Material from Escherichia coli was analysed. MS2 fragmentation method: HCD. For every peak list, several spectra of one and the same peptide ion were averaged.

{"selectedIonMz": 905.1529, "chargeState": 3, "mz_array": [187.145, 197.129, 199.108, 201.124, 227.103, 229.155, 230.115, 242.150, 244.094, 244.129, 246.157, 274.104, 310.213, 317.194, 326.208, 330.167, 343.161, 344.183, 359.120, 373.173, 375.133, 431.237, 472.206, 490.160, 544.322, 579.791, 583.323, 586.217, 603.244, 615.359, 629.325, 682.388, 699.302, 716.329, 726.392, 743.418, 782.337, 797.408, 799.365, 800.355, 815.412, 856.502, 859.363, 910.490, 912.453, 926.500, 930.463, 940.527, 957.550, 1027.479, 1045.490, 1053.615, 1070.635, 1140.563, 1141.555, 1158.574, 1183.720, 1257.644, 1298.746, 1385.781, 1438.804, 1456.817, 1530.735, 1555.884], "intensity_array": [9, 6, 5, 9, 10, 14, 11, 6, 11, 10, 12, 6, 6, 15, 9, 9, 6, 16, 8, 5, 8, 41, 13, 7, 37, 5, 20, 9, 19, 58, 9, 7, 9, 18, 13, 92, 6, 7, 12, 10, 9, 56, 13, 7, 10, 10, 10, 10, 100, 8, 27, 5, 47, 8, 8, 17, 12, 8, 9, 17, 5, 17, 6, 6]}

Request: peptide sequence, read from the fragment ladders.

The precursor ion (m/z 905.1529, charge 3+) has a neutral mass of 2712.437 Da.

The y series is read from the C-terminus and starts from water plus a proton (19.018):
y2 246.157: +227.139 = tentatively A + R, or L/I + N, or Q + V, order unknown
y3 317.194: +71.037 = A
y4 431.237: +114.043 = N
y5 544.322: +113.085 = L/I
y6 615.359: +71.037 = A
y7 743.418: +128.059 = Q
y8 856.502: +113.084 = L/I
y9 957.550: +101.048 = T
y10 1070.635: +113.085 = L/I
y11 1183.720: +113.085 = L/I
y12 1298.746: +115.026 = D
y13 1385.781: +87.035 = S
y14 1456.817: +71.036 = A
y15 1555.884: +99.067 = V
From: last y ion; to: whole peptide (MH+); difference: 1157.56 = a gap (residues unknown)

b ladder, starting at 1.007 for a proton, read from the N-terminus:
b(n) 343.161: +342.154 = a gap (residues unknown)
b(n) 472.206: +129.045 = E
b(n) 603.244: +131.038 = M
b(n) 716.329: +113.085 = L/I
b(n) 930.463: +214.134 = tentatively L/I + T, order unknown
b(n) 1045.490: +115.027 = D
b(n) 1158.574: +113.084 = L/I
b(n) 1257.644: +99.070 = V
b(n) 1530.735: +273.091 = a gap (residues unknown)

Reading, N- to C-terminus: <gap 342.154>EML<gap 214.134>DLVASDLLTLQALNA<gap 227.139> (unresolved stretches are given as masses). Mass does not tell L from I, so L stands for either.

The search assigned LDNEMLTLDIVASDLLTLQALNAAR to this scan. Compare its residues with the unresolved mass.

- LDN: calculated 342.154, observed 342.154
- TL: calculated 214.132, observed 214.134
- AR: calculated 227.138, observed 227.139
Total: 2712.437 Da calculated, 2712.437 Da from the precursor.

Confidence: very high
Labelled peaks: 957.550 y9 | 743.418 y7 | 615.359 y6 | 856.502 y8 | 1070.635 y10 | 431.237 y4 | 544.322 y5 | 1045.490 b9 | 603.244 b5 | 716.329 b6 | 1158.574 b10 | 1456.817 y14 | 1385.781 y13 | 317.194 y3 | 472.206 b4 | 726.392 y7-NH3 | 246.157 y2 | 799.365 b7-H2O | 1183.720 y11 | 244.094 NE internal | 930.463 b8 | 800.355 b7-NH3 | 940.527 y9-NH3 | 912.453 b8-H2O | 1298.746 y12 | 330.167 TLD internal | 699.302 b6-NH3 | 586.217 b5-NH3 | 201.124 a2 | 1141.555 b10-NH3 | 1257.644 b11 | 1140.563 b10-H2O | 375.133 NEM internal | 359.120 DNE internal | 1027.479 b9-H2O | 490.160 DNEM internal | 343.161 b3 | 242.150 LQ internal | 1530.735 b14 | 274.104 ASD internal | 1555.884 y15 | 373.173 VASD internal | 1438.804 y14-H2O | 1053.615 y10-NH3